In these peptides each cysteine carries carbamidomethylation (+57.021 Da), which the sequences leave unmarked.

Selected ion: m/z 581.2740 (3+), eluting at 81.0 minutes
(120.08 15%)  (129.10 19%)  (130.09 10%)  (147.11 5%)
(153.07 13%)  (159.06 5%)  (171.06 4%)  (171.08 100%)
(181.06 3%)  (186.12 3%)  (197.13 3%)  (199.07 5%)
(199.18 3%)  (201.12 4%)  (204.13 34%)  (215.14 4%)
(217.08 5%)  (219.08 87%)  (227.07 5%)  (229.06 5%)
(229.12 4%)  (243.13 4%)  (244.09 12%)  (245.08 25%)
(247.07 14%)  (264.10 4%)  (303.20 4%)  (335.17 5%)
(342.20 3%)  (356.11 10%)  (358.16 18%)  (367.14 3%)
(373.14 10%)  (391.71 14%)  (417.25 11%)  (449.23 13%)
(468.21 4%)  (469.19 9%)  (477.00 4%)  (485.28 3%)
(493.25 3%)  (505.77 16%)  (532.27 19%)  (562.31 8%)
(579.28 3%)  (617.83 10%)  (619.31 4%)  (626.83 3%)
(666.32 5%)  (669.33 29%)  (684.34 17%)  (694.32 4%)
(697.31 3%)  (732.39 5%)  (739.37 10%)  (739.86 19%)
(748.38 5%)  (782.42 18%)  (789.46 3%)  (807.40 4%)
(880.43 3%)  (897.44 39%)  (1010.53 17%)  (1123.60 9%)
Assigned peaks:
- 147.11: y1 +K
- 204.13: y2 +G
- 303.20: y3 +V
- 417.25: y4 +N
- 532.27: y5 +D
- 669.33: y6 +H
- 335.17: y6 2+
- 782.42: y7 +L
- 391.71: y7 2+
- 897.44: y8 +D
- 449.23: y8 2+
- 1010.53: y9 +L
- 505.77: y9 2+
- 1123.60: y10 +L
- 562.31: y10 2+
- 626.83: y11 2+ +E
- 684.34: y12 2+ +D
- 748.38: y13 2+ +Q
- 247.07: b2 +DM
- 129.10: y1-H2O
- 130.09: y1-NH3
- 186.12: y2-H2O
- 880.43: y8-NH3
- 617.83: y11-H2O 2+
- 739.37: y13-H2O 2+
- 739.86: y13-NH3 2+
- 229.06: b2-H2O
- 219.08: a2
- 201.12: int. LD-CO
- 215.14: int. EL-CO
- 217.08: int. DE-CO
- 227.07: int. DE-H2O
- 229.12: int. LD
- 243.13: int. EL
- 244.09: int. QD
- 245.08: int. DE
- 342.20: int. LLD
- 358.16: int. DEL
- 367.14: int. HDN
- 373.14: int. QDE
Likeliest peptide: DMQDELLDLHDNVGK
Reliability: 99%
PTMs: none; Formula: C72H116N20O28S; Precursor error: +0.7 ppm; Share of listed intensity explained: 71%; Cleavages seen: 13 of 14; Source protein: Glycine betaine transport ATP-binding protein OpuAA (opuAA, P46920); Position in protein: 207-221; Taxon: Bacillus subtilis; Measured neutral mass: 1740.800 Da

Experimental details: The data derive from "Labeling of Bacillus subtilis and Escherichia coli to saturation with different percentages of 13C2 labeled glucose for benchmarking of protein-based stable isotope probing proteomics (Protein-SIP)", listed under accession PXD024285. The study covers Escherichia coli and Bacillus subtilis subsp. subtilis 6051-HGW. Sample details: strain: ATCC 6051; material: cells; medium: Bacillus minimal medium with glucose; treatment: glucose-2-13C labeling; dose: 0% 13C2 glucose (natural abundance). The peptides result from digestion with trypsin. The instrument in this experiment was Q Exactive Plus; ions were fragmented by HCD.